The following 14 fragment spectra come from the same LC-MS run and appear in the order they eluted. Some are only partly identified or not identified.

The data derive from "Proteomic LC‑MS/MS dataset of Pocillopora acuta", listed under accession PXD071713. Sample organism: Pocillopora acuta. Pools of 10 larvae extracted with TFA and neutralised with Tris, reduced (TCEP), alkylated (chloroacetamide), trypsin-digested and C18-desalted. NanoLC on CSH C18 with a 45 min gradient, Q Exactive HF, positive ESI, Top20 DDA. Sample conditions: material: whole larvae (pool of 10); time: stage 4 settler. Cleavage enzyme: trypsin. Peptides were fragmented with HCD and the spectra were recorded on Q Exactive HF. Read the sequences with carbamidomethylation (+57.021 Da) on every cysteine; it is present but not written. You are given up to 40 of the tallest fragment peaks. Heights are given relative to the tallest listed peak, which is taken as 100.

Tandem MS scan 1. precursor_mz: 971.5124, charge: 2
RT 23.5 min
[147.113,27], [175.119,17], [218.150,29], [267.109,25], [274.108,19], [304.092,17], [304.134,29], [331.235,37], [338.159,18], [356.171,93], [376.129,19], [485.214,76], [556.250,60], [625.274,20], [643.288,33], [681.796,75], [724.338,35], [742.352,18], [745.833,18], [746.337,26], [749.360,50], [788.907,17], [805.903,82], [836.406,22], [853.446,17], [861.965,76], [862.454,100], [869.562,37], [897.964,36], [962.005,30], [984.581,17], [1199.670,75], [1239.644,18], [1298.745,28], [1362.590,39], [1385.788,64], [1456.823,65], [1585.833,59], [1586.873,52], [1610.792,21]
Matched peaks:
ion	m/z
y1+	147.11
y2+	218.15
internal-HE	267.11
y3+	331.24
b3-H2O+	338.16
b3+	356.17
b4+	485.21
b5+	556.25
b6-H2O+	625.27
b6+	643.29
b7-H2O+	724.34
b7+	742.35
b14++	749.36
b15++	805.90
b16-H2O++	853.45
y16++	861.97
b16++	862.45
y8+	869.56
b17++	897.96
precursor-H2O++	962.01
y9+	984.58
y11+	1199.67
y12+	1298.75
y13+	1385.79
y14+	1456.82
y15+	1585.83
b15+	1610.79
Peptide: AFHEASVSQDRPTAILAK via the M+1 peak
Probability correct: 0.99

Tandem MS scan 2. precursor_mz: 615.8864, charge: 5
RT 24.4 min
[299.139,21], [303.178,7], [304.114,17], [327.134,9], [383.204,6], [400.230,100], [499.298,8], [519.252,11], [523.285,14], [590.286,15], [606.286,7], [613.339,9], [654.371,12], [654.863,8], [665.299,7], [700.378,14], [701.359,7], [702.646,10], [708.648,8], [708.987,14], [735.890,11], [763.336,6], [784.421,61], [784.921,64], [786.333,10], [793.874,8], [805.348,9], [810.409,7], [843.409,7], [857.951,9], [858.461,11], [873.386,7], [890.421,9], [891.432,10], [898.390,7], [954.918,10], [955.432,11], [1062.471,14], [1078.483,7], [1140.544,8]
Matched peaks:
ion	m/z
a2+	299.14
y2+	303.18
b2+	327.13
y3-NH3+	383.20
y3+	400.23
y4+	499.30
y5+	613.34
y6+	700.38
b16+++	708.65
b16+++ 13C	708.99
b12++	805.35
b13++	898.39
b14++	954.92
b16++	1062.47
b8+	1078.48
Peptide: YYELDKEHPHCHWLTNYSSNVPQR via the M+2 peak
Probability correct: 0.90

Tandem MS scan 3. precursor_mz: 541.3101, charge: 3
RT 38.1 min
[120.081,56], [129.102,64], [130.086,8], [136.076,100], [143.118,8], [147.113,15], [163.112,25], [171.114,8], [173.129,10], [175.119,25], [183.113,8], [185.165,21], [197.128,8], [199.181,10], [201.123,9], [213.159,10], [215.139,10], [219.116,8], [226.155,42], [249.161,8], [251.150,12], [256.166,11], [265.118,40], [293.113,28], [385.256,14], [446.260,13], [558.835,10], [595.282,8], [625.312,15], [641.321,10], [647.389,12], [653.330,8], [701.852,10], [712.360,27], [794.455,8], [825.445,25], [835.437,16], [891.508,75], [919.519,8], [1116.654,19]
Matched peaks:
ion	m/z
Imm-F	120.08
Imm-Y	136.08
y1+	175.12
internal-IV-CO	185.17
internal-VP	197.13
internal-IV	213.16
internal-PK	226.16
a2+	265.12
b2+	293.11
y3+	385.26
y7++	446.26
y9++	558.84
y5+	647.39
y6+	794.46
y7+	891.51
y9+	1116.65
Peptide: YEIVPKPFYVPLR via the M+1 peak
Probability correct: 0.99

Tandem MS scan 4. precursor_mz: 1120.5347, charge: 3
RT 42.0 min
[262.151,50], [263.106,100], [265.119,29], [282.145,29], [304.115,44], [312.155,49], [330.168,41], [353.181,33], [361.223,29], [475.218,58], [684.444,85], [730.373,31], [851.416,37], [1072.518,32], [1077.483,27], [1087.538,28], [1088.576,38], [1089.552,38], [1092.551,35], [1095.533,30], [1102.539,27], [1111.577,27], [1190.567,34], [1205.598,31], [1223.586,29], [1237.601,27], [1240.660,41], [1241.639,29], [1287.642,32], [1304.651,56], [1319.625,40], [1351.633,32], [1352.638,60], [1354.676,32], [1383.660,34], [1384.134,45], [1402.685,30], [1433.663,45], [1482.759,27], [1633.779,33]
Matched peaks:
ion	m/z
y2+	262.15
b3-H2O+	312.16
b3+	330.17
y3+	361.22
b4-H2O+	475.22
y6+	684.44
y9+	1088.58
y20-CH4SO++	1205.60
y20++	1237.60
y11-CH4SO+	1240.66
y11-NH3+	1287.64
y11+	1304.65
y22++	1383.66
b23-H2O++	1433.66
Peptide: DITYVEYYQETYDKEITDM[+15.9949]EQPLLVSR via the M+2 peak
Probability correct: 0.80
Runners-up: DITYVEYYQ[+0.9840]ETYDKEITDM[+15.9949]EQPLLVSR via the M+1 peak - 0.10
Either deamidation, or the instrument picked a heavier isotope.

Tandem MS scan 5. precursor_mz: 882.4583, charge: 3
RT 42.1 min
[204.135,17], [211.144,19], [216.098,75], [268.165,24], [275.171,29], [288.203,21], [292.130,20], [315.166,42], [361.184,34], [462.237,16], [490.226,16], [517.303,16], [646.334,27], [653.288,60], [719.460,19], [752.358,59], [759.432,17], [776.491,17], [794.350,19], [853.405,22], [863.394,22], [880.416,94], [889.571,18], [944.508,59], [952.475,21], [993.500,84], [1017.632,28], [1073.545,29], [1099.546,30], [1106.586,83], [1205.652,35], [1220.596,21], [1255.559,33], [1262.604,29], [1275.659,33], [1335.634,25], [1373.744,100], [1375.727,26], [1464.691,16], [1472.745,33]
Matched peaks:
ion	m/z
y2+	204.14
b2-NH3+	211.14
y3+	275.17
internal-GAY	292.13
y6-NH3++	315.17
y5+	517.30
y6+	646.33
b7+	719.46
y7+	759.43
b8+	776.49
b9+	889.57
y9+	944.51
b11+	1017.63
y10+	1073.55
y11+	1220.60
y12+	1335.63
y13+	1464.69
Peptide: KVHIAAVGIGAYEDFEGQLEEIAGK via the M+1 peak
Probability correct: 0.99

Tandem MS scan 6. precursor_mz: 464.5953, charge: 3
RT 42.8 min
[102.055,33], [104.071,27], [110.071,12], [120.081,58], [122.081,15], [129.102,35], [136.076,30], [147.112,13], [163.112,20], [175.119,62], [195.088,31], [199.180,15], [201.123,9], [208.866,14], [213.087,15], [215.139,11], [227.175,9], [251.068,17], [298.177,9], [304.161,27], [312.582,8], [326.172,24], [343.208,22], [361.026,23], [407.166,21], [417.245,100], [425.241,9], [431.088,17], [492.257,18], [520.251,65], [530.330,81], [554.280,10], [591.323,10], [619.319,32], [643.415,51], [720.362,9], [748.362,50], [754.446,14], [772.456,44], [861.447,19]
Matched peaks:
ion	m/z
Imm-E	102.06
Imm-H	110.07
y1+	175.12
b2+	195.09
internal-LL-CO	199.18
internal-PD	213.09
internal-LL	227.18
y2+	304.16
internal-PDI	326.17
b4+	407.17
y3+	417.25
internal-PDIV	425.24
a5+	492.26
b5+	520.25
y4+	530.33
internal-PDIVE	554.28
a6+	591.32
b6+	619.32
y5+	643.42
a7+	720.36
b7+	748.36
y6-H2O+	754.45
y6+	772.46
b8+	861.45
Peptide: GHPDIVELLLER via the M+1 peak
Probability correct: 0.99

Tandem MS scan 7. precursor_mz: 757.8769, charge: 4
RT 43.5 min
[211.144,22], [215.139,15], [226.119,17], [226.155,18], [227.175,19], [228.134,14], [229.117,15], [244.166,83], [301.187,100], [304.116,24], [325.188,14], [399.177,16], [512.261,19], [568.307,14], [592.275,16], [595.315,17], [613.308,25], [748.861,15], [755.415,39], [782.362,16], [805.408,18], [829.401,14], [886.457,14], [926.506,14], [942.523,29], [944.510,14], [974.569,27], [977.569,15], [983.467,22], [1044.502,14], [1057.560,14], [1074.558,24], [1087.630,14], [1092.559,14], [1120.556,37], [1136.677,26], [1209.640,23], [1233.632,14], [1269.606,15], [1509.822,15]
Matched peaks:
ion	m/z
y2-H2O+	226.16
y2+	244.17
b4+	399.18
b5+	512.26
b6+	613.31
y7+	805.41
y20-H2O++	1092.56
y10+	1120.56
y11+	1233.63
Peptide: GHGFITPDDGGKDIFVHISDIEGEFVPK via the M+2 peak
Probability correct: 0.90

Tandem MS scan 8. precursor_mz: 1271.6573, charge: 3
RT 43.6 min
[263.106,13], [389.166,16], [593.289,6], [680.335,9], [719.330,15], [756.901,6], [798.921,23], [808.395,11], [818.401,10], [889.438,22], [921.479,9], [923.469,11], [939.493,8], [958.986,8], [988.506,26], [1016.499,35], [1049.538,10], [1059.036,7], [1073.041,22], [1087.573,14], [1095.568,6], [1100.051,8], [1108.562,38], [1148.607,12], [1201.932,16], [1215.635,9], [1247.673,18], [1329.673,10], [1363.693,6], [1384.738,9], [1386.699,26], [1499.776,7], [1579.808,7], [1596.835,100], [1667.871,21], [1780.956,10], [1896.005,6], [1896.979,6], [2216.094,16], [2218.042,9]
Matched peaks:
ion	m/z
b6+	680.34
y6+	719.33
b13++	756.90
y15++	798.92
b7+	808.40
y7+	818.40
y8+	889.44
b8+	921.48
b16++	923.47
y18-H2O++	939.49
b17++	958.99
y9+	988.51
b18++	1016.50
b9+	1049.54
b19++	1073.04
y10+	1087.57
b20-NH3++	1100.05
b20++	1108.56
b10+	1148.61
y11+	1215.64
b11+	1247.67
y12+	1329.67
b12+	1384.74
y13+	1386.70
y14+	1499.78
y15-NH3+	1579.81
y15+	1596.84
y16+	1667.87
y17+	1780.96
b20+	2216.09
Peptide: DLNSLHQLQVVHQGFEADLAPLGNQVVAVQEEASR via the M+1 peak
Probability correct: 0.99

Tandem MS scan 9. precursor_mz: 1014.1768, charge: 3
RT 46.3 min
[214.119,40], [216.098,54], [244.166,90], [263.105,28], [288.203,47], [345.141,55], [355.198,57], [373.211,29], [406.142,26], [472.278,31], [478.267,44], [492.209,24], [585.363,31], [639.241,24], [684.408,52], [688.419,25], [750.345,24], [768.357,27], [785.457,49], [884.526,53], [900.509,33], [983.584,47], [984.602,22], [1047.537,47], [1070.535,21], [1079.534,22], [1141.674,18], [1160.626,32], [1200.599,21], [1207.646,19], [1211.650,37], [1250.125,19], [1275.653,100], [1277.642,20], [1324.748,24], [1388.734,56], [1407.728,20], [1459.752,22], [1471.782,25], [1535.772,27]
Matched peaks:
ion	m/z
y2+	288.20
y6+	684.41
b6-H2O+	750.35
b6+	768.36
y7+	785.46
y8+	884.53
y9+	983.58
b9-H2O+	1047.54
y21-H2O++	1070.54
y21++	1079.53
y11+	1141.67
y15+	1459.75
Peptide: TYQDFLIPSSTYYGGGM[+15.9949]SAVVTPIADIR via the M+2 peak
Probability correct: 0.90

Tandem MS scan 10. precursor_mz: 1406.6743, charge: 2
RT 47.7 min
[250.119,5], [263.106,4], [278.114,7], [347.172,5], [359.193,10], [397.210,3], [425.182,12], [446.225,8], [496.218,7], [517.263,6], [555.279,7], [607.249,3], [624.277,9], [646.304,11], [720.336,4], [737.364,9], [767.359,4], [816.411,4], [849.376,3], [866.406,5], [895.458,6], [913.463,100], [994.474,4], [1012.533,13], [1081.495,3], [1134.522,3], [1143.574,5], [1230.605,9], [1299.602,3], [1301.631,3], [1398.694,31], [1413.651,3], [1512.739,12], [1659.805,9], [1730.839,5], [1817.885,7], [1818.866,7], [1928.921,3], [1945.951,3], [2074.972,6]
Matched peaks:
ion	m/z
a2+	250.12
b2+	278.11
internal-FAQ	347.17
y3+	359.19
internal-PGIE	397.21
b3+	425.18
y4+	446.23
b4+	496.22
y5+	517.26
internal-PGIEAS	555.28
b5-NH3+	607.25
b5+	624.28
y6+	646.30
b6-NH3+	720.34
b6+	737.36
y8+	816.41
b7-NH3+	849.38
b7+	866.41
y9-H2O+	895.46
y9+	913.46
y10+	1012.53
b9+	1081.50
b10-H2O+	1134.52
y11+	1143.57
y12+	1230.61
b11+	1299.60
y13+	1301.63
y14+	1398.69
b12+	1413.65
y15+	1512.74
y16+	1659.81
y17+	1730.84
y18+	1817.89
y19-NH3+	1928.92
y20+	2074.97
Peptide: NYFAQIEQSAFNPASMVPGIEASPDK via the M+1 peak
Probability correct: 0.98

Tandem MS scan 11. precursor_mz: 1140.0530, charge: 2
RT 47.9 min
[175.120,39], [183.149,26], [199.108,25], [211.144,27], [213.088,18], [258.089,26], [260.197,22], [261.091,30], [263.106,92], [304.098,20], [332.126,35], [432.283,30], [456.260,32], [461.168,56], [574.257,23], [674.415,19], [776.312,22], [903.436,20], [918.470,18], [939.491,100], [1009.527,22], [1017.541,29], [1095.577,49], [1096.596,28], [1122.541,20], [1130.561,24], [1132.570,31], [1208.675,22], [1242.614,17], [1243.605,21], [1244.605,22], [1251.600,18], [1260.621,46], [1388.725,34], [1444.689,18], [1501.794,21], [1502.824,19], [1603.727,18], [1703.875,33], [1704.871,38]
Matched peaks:
ion	m/z
y2+	260.20
b2+	261.09
b3+	332.13
y4+	432.28
b4+	461.17
b5+	574.26
y6+	674.42
b7+	776.31
y8+	918.47
y9+	1017.54
precursor-NH3++	1130.56
y10+	1132.57
y11-H2O+	1242.61
y11-NH3+	1243.61
y11-NH3+ 13C	1244.61
y11+	1260.62
y12+	1388.73
y13+	1501.79
b14+	1603.73
y15+	1703.88
y15+ 13C	1704.87
Peptide: MEAEISDLKQDVEDLETALK via the M+2 peak
Probability correct: 0.90

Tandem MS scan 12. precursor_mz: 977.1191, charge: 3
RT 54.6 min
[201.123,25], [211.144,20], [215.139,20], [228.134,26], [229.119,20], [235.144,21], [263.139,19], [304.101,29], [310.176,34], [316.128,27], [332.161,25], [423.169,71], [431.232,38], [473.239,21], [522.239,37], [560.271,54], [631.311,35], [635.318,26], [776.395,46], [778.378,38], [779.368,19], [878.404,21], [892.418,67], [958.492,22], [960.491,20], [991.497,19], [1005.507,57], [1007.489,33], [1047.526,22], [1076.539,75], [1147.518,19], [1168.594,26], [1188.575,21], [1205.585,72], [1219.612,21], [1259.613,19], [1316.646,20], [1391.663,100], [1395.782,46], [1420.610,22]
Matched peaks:
ion	m/z
internal-LN	228.13
a2+	235.14
b2+	263.14
y2+	310.18
internal-WE	316.13
b3+	423.17
y3+	473.24
b4+	522.24
y4+	560.27
y5+	631.31
b5+	635.32
y6+	778.38
b8+	878.40
y7+	892.42
y8+	1005.51
y9+	1076.54
y21++	1147.52
y10+	1205.59
y11+	1391.66
b14-H2O+	1420.61
Peptide: VYCVIGDAESAEGSVWEALNFASYYK via the M+1 peak
Probability correct: 0.99

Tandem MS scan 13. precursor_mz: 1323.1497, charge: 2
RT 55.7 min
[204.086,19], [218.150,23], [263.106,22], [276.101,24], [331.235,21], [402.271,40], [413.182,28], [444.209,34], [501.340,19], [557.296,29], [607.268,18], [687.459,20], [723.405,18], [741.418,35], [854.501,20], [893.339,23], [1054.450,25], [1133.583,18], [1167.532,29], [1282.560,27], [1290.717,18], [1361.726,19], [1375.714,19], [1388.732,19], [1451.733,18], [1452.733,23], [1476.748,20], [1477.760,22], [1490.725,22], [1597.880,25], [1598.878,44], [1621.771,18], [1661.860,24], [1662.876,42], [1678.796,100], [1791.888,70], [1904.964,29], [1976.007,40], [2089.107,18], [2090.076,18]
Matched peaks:
ion	m/z
y2+	218.15
y3+	331.24
y4+	402.27
y5+	501.34
b5+	607.27
b9+	1054.45
b10+	1167.53
b11+	1282.56
y13+	1361.73
y14+	1476.75
y14+ 13C	1477.76
Peptide: KFDTDENGFIDAGELDDFLVALAK via the M+2 peak
Probability correct: 0.90

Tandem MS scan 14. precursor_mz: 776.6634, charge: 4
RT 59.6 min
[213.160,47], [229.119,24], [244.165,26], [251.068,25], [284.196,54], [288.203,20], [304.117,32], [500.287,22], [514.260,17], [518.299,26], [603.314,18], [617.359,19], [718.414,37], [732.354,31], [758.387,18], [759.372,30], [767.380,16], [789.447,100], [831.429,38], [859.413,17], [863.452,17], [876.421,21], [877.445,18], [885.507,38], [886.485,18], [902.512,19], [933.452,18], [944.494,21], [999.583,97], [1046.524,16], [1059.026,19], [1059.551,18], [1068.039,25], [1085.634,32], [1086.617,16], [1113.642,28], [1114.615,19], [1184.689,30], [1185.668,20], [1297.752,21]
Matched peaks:
ion	m/z
internal-VI	213.16
internal-EV	229.12
y2+	288.20
y9++	500.29
y4+	518.30
b6+	603.31
y5+	617.36
y6+	718.41
b7+	732.35
y7+	789.45
b8+	831.43
y8-NH3+	885.51
b9+	944.49
y9+	999.58
y10+	1113.64
Peptide: AFAEALEVIPYTLSENAGLNPIATVTELR via the M+1 peak
Probability correct: 0.50
Runners-up: AFAEALEVIPYTLSENAGLN[+0.9840]PIATVTELR - 0.25; AFAEALEVIPYTLSEN[+0.9840]AGLNPIATVTELR - 0.10
Either deamidation, or the instrument picked a heavier isotope.